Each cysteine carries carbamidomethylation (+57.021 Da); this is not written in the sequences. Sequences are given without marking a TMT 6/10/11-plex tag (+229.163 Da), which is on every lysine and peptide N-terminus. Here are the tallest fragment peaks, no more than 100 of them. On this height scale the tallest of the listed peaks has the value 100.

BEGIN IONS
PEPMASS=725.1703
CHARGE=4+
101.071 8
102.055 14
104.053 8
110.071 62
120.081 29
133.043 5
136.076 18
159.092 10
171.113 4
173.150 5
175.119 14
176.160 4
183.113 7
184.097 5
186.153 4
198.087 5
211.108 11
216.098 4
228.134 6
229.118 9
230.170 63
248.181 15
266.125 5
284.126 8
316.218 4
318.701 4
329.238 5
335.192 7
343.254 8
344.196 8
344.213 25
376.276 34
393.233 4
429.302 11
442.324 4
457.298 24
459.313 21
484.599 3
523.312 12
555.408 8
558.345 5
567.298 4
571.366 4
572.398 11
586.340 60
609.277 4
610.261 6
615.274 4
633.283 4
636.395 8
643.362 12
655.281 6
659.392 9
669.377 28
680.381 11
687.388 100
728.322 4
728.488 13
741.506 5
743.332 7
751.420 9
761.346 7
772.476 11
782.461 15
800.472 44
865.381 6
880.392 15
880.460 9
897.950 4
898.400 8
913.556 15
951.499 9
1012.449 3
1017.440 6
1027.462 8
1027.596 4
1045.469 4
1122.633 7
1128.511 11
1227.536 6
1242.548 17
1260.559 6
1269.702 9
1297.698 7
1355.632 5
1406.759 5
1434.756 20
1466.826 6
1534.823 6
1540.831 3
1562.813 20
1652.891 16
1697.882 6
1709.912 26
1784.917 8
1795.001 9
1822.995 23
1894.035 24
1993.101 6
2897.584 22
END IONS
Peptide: YSSLAEAASKADGLAVIGVLM[Oxidation]K
Probability correct: 99%
Molecular formula: C121[13C]12H224N27[15N]3O38S; Monoisotopic mass: 2896.6552 Da; Mass error: -1.1 ppm; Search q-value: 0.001; Precursor neutral mass: 2896.652 Da; Order not fixed by the main ion series: A8-K10, A11-D12, I17-V19
Fragment annotation:
mz,ion
102.055,imm. E
104.053,imm. M
136.076,imm. Y
230.170,cleaved tag
318.701,y3^2
376.276,y1
393.233,b1
459.313,y2-CH4SO
523.312,y2
567.298,b3
572.398,y3-CH4SO
636.395,y3
680.381,b4
728.488,y5-CH4SO
751.420,b5
880.460,b6
951.499,b7
1122.633,b19-H2O^2
1466.826,b10
1652.891,b12
1709.912,b13
1795.001,a14
1822.995,b14
1894.035,b15
1993.101,b16

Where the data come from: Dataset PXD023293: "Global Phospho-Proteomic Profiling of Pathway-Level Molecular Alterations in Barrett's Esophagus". The sample was sourced from Homo sapiens. Sample details: material: esophageal biopsy; multiplexed: Barrett's esophagus, paired adjacent normal and non-Barrett's control biopsies. The peptides result from digestion with trypsin. Mass spectrometer used: Q Exactive HF-X. The peak lists were processed by MaxQuant, which moves fragments of known charge to their 1+ m/z.